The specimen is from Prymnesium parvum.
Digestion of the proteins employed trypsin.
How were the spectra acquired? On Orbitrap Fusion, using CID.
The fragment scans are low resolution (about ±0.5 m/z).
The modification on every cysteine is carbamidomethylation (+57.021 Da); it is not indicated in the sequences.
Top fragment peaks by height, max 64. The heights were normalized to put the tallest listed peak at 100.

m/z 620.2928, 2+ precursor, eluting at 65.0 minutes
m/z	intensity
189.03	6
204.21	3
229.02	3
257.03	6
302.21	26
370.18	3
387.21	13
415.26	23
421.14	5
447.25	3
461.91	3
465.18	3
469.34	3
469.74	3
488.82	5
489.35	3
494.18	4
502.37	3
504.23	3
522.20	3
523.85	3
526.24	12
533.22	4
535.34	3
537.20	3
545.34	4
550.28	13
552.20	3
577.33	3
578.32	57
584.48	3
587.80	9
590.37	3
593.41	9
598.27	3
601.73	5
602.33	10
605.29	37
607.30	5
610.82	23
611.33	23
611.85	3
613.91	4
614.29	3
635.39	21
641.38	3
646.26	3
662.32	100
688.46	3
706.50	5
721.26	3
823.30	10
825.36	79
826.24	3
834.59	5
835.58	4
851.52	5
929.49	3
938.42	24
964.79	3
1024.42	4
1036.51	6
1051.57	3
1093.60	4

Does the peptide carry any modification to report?
No reportable modification.

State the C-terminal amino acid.
It is lysine (K).

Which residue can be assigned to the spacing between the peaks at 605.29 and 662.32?
The gap equals 57.03 and corresponds to glycine (G), which has a residue mass of 57.02.

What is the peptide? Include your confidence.
GMLLYGPSGCGK
Assignment confidence: secure
Runners-up: nothing close

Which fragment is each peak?
189.03 b_2; 204.21 y_2; 302.21 b_3; 387.21 a_4; 415.26 b_4; 421.14 y_4; 469.74 y_9++; 526.24 y_10++; 550.28 a_5; 578.32 b_5; 605.29 y_6; 607.30 a_6; 611.33 precursor-H2O++; 635.39 b_6; 662.32 y_7; 825.36 y_8; 826.24 y_8 isotope; 938.42 y_9; 1036.51 b_10; 1051.57 y_10; 1093.60 b_11

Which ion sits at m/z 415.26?
mz=415.26; ion=b_4; description=the first 4 residues (GMLL), charge 1+

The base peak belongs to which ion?
What appears at m/z 662.32 is y_7, namely the last 7 residues (GPSGCGK), charge 1+.

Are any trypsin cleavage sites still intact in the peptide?
None were missed.

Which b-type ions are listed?
b2, b3, b4, b5, b6, b10 and b11.